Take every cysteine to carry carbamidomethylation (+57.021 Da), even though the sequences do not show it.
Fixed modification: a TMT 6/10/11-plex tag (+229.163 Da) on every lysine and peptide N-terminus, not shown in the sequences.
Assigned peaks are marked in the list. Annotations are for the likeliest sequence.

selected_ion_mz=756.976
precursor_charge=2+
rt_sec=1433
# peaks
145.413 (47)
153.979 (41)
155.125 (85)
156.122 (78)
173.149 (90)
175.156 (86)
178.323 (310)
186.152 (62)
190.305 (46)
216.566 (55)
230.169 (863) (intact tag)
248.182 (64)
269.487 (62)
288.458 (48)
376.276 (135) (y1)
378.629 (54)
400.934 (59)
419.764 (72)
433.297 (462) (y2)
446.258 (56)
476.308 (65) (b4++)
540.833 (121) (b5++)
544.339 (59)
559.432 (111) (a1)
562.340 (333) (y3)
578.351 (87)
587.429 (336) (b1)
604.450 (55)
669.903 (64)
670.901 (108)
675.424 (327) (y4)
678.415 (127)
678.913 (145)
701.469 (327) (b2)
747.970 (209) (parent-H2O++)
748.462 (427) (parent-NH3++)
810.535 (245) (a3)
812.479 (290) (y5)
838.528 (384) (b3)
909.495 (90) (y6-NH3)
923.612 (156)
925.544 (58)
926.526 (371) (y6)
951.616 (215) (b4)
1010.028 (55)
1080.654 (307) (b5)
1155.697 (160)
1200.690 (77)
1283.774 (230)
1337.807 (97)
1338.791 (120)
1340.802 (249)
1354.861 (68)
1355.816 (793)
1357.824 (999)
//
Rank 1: KNHLEGK
Reliability: confident
Close rivals: none found
PTMs: only the fixed ones; Formula: C59[13C]12H120N15[15N]3O17; Theoretical neutral mass: 1511.9392 Da; Bond coverage: 6 of 6; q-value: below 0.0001; Protein: Bifunctional phosphoribosylaminoimidazole carboxylase/phosphoribosylaminoimidazole succinocarboxamide synthetase (PAICS, P22234); Position in protein: 47-53; Protein's organism: Homo sapiens; Precursor neutral mass: 1511.937 Da; Order not shown by the fragments: none

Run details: The sample originates from Homo sapiens. Sample details: material: cultured cells. The protein sample was treated with trypsin for digestion. These are HCD spectra acquired on Orbitrap Fusion Lumos.